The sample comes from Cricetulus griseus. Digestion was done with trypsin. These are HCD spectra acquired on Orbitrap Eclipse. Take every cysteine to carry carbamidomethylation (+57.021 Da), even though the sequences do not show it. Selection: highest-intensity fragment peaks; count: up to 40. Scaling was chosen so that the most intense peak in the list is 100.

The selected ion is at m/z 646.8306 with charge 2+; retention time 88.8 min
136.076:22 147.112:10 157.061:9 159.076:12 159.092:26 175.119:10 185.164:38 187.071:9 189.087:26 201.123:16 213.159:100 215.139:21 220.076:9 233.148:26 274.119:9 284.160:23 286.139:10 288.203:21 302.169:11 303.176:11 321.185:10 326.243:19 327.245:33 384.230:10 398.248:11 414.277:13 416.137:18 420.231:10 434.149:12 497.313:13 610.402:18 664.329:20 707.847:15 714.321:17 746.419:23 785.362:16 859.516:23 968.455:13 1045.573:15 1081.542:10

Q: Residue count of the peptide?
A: 10 residues.

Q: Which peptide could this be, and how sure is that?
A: CSWLVVQCLK - 0.90

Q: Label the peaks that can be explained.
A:
y1	147.112
imm(W)	159.092
a2	220.076
b3-H2O	416.137
y3	420.231
b3	434.149
y6	746.419
y7	859.516
y8	1045.573

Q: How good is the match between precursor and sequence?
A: The mass error is +3.8 ppm, as the calculated m/z is 646.8281.

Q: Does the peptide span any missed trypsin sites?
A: No site was missed.

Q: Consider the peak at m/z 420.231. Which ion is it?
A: The annotation at m/z 420.231 is y3, which stands for the last 3 residues (CLK), charge 1+.

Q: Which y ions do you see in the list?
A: y1, y3, y6, y7 and y8.